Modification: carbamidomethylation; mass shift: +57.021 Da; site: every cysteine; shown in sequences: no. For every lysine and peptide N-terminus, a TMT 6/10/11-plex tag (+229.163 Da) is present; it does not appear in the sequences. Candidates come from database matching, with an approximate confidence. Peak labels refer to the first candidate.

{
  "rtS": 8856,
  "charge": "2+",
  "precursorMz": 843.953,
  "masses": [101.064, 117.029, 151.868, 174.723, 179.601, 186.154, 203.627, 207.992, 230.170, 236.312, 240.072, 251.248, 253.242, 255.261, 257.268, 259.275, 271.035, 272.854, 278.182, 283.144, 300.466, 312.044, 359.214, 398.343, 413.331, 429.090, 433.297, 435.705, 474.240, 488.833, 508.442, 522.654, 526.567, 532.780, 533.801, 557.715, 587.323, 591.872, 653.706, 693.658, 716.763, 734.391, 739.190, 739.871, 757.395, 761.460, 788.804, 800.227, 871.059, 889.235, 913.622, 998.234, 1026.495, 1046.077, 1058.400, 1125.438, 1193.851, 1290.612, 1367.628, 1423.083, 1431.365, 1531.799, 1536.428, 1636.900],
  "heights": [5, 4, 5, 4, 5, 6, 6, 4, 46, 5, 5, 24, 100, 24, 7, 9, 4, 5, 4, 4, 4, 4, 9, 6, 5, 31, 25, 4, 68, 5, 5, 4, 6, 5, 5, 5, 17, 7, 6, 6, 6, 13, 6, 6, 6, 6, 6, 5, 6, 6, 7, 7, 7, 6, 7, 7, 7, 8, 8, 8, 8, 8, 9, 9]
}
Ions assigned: 474.240: b2, 230.170: whole tag, 433.297: y2, 587.323: b3, 734.391: b4, 359.214: b1, 1026.495: b6
Best match: EDIFYEIDGK
Chance of being right: 0.99
Calculated monoisotopic mass: 1685.8918 Da; Bonds covered: 6 of 9; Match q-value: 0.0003

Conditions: Species of origin: Cyprinodon variegatus. Sample conditions: run type: fraction series; material: liver; sex: male; TMT mix: 5 ethinyl estradiol 100 ng/L pools and 5 solvent control (DMSO) pools; time: 7 days exposure. Cleavage enzyme: trypsin. Note that the instrument was LTQ Orbitrap Elite.